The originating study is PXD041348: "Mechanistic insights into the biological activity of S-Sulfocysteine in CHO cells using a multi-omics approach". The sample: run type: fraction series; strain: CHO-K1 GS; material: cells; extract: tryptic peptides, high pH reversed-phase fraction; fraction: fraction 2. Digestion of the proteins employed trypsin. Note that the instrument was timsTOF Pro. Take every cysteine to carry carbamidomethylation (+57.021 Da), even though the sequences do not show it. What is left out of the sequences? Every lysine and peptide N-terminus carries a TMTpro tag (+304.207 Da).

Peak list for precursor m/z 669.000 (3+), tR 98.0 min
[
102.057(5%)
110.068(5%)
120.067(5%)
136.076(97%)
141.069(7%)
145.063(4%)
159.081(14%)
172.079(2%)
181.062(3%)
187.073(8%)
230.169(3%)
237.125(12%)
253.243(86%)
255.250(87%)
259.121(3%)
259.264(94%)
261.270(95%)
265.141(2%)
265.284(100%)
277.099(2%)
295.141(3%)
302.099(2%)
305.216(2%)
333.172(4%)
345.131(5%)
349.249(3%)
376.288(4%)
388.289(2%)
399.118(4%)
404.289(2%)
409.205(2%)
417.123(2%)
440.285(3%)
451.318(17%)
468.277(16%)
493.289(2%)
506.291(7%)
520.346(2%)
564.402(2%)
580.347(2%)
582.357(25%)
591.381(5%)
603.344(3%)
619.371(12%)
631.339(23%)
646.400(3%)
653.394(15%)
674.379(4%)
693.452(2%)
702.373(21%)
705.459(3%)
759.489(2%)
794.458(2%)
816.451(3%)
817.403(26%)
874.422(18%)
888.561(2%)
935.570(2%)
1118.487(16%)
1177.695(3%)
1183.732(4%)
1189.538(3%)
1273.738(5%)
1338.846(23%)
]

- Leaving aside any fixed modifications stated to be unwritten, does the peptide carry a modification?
  No, none to report.

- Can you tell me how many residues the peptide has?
  A total of 12 residues.

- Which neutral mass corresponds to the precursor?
  2003.978 Da, from (m/z − 1.00728) × 3.

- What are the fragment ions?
  451.318 y1; 582.357 y2; 653.394 y3; 816.451 y4; 468.277 b1; 631.339 b2; 702.373 b3; 817.403 b4; 874.422 b5; 1118.487 b7; 1189.538 b8; 440.285 a1; 603.344 a2; 674.379 a3; 302.099 DGE internal; 417.123 DGED internal; 136.076 imm Y

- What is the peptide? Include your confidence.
  YYADGEDAYAMK
Confidence: 99%
Other candidates: none in contention

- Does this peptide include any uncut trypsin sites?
  No.

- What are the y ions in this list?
  y1, y2, y3 and y4.

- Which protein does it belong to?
  Rho GTPase-activating protein 4 (H671_xg20130, A0A061I0V3), residues 126 to 137; the same sequence is also encoded elsewhere (other genes: 4).

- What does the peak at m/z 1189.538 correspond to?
  m/z 1189.538 = b8; the first 8 residues (YYADGEDA), charge 1+.